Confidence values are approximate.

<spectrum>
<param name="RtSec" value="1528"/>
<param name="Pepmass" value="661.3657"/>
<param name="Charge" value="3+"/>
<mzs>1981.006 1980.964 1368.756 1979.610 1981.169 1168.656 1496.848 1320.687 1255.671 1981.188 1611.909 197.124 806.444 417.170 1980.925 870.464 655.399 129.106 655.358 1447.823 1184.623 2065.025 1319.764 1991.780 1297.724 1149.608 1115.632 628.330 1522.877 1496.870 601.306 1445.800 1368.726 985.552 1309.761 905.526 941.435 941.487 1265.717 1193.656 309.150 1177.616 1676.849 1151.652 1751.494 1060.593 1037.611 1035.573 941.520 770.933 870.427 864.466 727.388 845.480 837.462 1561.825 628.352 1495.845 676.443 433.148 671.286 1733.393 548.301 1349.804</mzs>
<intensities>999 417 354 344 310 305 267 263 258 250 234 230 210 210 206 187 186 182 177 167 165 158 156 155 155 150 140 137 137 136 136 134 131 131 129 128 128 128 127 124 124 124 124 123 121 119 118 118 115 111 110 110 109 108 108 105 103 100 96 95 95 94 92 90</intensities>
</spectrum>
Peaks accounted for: 1168.656: y10, 1255.671: y11, 628.352: y11++, 1368.756: y12, 1496.848: y13, 1611.909: y14, 806.444: y14++, 870.464: y15++, 727.388: b6, 548.301: b10++, 870.427: y7-NH3, 941.487: y8-NH3, 655.358: precursor-H2O+++
Peptide candidates:
* ELQDKLSPLAQELRDRA 90%
Chemical formula: C84H144N26O29
Mass error: +8.1 ppm
Intensity explained: 23%
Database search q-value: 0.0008
Organism: Bos taurus
Order taken from the database: E1-L2, P8-A10, Q11-A17

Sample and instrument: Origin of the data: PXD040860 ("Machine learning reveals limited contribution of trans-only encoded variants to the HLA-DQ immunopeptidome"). Organism of origin: Homo sapiens. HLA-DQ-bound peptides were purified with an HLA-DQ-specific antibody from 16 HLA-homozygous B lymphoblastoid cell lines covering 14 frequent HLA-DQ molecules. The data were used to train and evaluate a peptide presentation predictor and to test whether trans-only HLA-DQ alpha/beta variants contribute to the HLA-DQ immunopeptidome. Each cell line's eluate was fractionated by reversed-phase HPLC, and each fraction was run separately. Recorded for this sample: run type: fraction series; strain: IHW09043; material: HLA-homozygous B lymphoblastoid cells; medium: RPMI with 15% fetal bovine serum and sodium pyruvate; extract: HLA-DQ-bound peptides (SPVL3 antibody affinity eluate); fraction: RP-HPLC fraction 22. A protease was not used on the sample before the peptides were measured. Acquisition was done on TripleTOF 5600.